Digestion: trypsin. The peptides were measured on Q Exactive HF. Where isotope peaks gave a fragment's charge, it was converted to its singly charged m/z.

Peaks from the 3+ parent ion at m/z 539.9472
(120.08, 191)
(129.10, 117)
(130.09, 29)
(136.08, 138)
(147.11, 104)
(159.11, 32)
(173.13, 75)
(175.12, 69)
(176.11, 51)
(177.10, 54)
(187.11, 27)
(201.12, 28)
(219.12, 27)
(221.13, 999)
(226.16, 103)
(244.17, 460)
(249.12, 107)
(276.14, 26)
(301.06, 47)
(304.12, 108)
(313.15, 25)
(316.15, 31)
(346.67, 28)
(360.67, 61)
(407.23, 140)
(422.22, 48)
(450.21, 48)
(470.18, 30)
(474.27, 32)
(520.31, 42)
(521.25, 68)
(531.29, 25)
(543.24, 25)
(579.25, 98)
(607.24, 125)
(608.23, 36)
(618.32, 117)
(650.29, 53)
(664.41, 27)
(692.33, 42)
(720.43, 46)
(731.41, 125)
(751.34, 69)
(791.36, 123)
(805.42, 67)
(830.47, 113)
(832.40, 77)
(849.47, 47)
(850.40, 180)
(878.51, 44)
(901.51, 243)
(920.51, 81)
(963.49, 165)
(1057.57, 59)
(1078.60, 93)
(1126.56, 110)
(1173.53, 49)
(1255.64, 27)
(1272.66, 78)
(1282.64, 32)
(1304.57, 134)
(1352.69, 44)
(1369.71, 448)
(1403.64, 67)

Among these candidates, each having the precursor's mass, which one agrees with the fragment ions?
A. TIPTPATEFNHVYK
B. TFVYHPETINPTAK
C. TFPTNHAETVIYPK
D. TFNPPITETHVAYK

C

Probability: 99%
Assignments:
y(1): 147.11
y(2): 244.17
y(3): 407.23
y(4): 520.31
y(6): 720.43
y(7): 849.47
y(8): 920.51
y(9): 1057.57
y(11): 1272.66
y(12): 1369.71
b(2): 249.12
y(1)-18: 129.10
y(1)-17: 130.09
y(2)-18: 226.16
y(11)-17: 1255.64
y(12)-17: 1352.69
a(2): 221.13
internal TV-28: 173.13
internal TV: 201.12
internal PTN: 313.15
internal PTNH: 450.21
internal PTNHA: 521.25
internal PTNHAE: 650.29
F immonium: 120.08
Y immonium: 136.08